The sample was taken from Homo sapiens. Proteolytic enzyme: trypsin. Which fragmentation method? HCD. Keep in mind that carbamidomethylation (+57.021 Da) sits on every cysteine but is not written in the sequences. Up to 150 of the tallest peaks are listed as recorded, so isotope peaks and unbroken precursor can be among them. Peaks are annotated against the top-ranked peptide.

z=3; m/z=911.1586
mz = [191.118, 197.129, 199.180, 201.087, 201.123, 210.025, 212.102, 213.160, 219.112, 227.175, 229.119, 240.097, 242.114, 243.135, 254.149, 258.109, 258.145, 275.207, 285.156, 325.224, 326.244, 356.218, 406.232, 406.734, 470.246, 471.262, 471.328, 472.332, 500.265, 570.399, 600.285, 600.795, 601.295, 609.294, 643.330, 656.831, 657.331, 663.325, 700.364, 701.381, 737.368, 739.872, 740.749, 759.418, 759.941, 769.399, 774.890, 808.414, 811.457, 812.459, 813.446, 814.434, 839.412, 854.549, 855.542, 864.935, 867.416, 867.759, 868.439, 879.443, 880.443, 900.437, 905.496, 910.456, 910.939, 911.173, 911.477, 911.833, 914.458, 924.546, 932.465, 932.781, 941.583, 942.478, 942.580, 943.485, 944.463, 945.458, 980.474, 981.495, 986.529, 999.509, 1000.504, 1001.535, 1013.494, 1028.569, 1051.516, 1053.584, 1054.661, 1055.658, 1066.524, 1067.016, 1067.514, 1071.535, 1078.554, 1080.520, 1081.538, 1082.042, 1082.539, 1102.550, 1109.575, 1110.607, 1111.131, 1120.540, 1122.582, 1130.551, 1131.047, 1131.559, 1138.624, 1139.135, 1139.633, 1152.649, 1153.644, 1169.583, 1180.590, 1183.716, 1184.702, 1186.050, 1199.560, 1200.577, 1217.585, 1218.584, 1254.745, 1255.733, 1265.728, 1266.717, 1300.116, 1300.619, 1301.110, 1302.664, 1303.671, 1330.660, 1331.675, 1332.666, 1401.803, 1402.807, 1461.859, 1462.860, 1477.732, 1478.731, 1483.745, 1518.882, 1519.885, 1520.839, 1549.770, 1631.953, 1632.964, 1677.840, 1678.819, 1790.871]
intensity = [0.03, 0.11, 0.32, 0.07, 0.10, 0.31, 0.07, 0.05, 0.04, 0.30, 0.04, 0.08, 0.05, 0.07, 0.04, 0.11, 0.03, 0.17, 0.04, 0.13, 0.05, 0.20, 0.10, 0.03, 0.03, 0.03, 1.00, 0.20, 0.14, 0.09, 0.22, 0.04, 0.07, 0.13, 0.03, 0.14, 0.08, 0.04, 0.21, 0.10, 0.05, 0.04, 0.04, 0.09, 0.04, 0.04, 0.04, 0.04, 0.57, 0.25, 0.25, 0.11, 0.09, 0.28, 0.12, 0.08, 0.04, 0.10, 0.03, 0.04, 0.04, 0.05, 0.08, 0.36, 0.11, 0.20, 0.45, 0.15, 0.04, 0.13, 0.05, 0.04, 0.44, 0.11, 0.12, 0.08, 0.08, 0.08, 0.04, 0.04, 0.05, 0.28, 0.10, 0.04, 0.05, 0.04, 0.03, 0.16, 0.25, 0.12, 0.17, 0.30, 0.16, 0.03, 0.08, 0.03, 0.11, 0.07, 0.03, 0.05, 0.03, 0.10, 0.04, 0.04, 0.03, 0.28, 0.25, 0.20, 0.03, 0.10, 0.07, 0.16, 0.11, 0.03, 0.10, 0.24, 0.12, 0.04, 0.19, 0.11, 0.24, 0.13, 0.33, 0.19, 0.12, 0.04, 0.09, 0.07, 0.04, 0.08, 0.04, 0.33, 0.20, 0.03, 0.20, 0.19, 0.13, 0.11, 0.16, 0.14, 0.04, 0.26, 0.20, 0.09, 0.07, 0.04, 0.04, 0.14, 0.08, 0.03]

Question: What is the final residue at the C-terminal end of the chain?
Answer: K, that is, lysine.

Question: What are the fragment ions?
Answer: 191.118 FA-CO internal, 197.129 VP internal, 201.087 AE internal, 201.123 SL internal, 213.160 VL internal, 219.112 FA internal, 229.119 DI internal, 243.135 IE internal, 258.145 LSG internal, 275.207 y2, 285.156 GNL internal, 325.224 PVK internal, 471.328 y4, 472.332 y4 isotope, 500.265 b9^2, 570.399 y5, 600.285 b11-H2O^2, 609.294 b11^2, 656.831 b12-H2O^2, 657.331 b12-H2O^2 isotope, 700.364 b6, 774.890 b14^2, 813.446 b7, 839.412 b15^2, 854.549 y8, 905.496 precursor-NH3^3, 924.546 y9-NH3, 941.583 y9, 942.478 b8, 942.580 y9 isotope, 943.485 b8 isotope, 981.495 b9-H2O, 999.509 b9, 1000.504 b9 isotope, 1054.661 y10, 1055.658 y10 isotope, 1081.538 b20^2, 1082.042 b20^2 isotope, 1082.539 b20^2 2nd isotope, 1102.550 a10, 1122.582 b21-NH3^2, 1130.551 b10, 1131.559 b10 isotope, 1183.716 y11, 1199.560 b11-H2O, 1217.585 b11, 1218.584 b11 isotope, 1254.745 y12, 1302.664 a12, 1303.671 a12 isotope, 1330.660 b12, 1401.803 y13, 1402.807 y13 isotope, 1477.732 b13, 1478.731 b13 isotope, 1677.840 b15, 1790.871 b16

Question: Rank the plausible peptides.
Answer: SRDIEVLEGMSLFAELSGNLVPVKK 99%

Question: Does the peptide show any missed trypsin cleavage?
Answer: The count is 2, after R2 and K24.

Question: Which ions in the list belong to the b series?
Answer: b6, b7, b8, b9, b10, b11, b12, b13, b14, b15, b16 and b20.